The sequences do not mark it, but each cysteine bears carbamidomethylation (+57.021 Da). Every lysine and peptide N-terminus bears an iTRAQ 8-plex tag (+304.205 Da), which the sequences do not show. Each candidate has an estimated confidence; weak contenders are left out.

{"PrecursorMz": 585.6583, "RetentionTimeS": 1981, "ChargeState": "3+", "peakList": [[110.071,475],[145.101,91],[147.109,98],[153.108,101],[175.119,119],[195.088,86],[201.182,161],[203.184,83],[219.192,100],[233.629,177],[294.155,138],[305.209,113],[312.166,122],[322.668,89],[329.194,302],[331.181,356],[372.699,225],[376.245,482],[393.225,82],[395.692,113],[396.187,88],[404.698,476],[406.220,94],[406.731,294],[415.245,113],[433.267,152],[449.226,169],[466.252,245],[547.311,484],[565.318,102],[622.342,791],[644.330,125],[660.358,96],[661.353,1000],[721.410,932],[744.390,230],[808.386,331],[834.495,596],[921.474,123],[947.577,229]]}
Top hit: AGNNM[+15.9949]LLVGVHGPR
How sure: 0.99
Modified residues: oxidation on M5
Formula: C68[13C]7H127N24[15N]O21S
Calculated mass: 1753.9564 Da
Intensity explained: 74%
Bond coverage: 12 of 13
From protein: Filamin A (FLNA, A0A452E7C9)
Position in protein: 2585-2598
Protein's organism: Capra hircus
Observed mass: 1753.953 Da
Order not shown by the fragments: G12-P13
Fragment matches: 661.353 (b4); 721.410 (y7); 622.342 (y6); 834.495 (y8); 547.311 (b3); 376.245 (b1); 110.071 (imm H); 808.386 (b5); 329.194 (y3); 466.252 (y4); 744.390 (b5-CH4SO); 947.577 (y9); 233.629 (y4²⁺); 449.226 (y4-NH3); 433.267 (b2); 294.155 (GVH internal); 644.330 (b4-NH3); 921.474 (b6); 312.166 (y3-NH3); 175.119 (y1); 565.318 (y5); 195.088 (HG internal); 393.225 (VGVH internal)

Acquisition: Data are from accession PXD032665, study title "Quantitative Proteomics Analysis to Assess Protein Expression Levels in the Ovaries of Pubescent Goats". Species of origin: Capra hircus. Sample details: strain: Anhui white goat; material: ovary; itraq mix: prepubertal and pubertal ovaries. The protease used was trypsin. Acquisition instrument: Q Exactive HF.